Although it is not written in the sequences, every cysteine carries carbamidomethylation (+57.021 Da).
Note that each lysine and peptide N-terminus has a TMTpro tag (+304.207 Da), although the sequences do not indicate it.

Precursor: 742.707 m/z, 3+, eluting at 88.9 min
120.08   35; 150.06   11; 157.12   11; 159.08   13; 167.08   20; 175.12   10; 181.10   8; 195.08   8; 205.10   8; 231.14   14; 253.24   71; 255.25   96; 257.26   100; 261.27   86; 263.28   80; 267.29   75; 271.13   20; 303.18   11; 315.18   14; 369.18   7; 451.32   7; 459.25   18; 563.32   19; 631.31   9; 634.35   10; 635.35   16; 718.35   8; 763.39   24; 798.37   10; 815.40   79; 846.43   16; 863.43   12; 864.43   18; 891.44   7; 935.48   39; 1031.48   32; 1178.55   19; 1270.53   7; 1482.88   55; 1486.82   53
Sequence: NSGAETALFSEPSAQEQR
Conf.: 99%
Modified residues: only the fixed ones
Cleavages seen: 12 of 17
Neutral mass: 2225.099 Da
Stretches of unproven order: N1-G3, S10-E11, A14-E16
Marked peaks: {"Imm-F": 120.08, "y1": 175.12, "y2": 303.18, "b3": 563.32, "y5": 631.31, "b4": 634.35, "y6": 718.35, "b5": 763.39, "y7-NH3": 798.37, "y7": 815.40, "b6-H2O": 846.43, "b6": 864.43, "b7": 935.48, "y9": 1031.48, "y10": 1178.55}

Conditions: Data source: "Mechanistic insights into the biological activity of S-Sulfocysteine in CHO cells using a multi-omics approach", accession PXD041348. The biological source of the sample is Cricetulus griseus. Sample conditions: run type: fraction series; strain: CHO-K1 GS; material: cells; extract: tryptic peptides, high pH reversed-phase fraction; fraction: fraction 1. Protein cleavage by trypsin. Measurements were performed with timsTOF Pro as the instrument.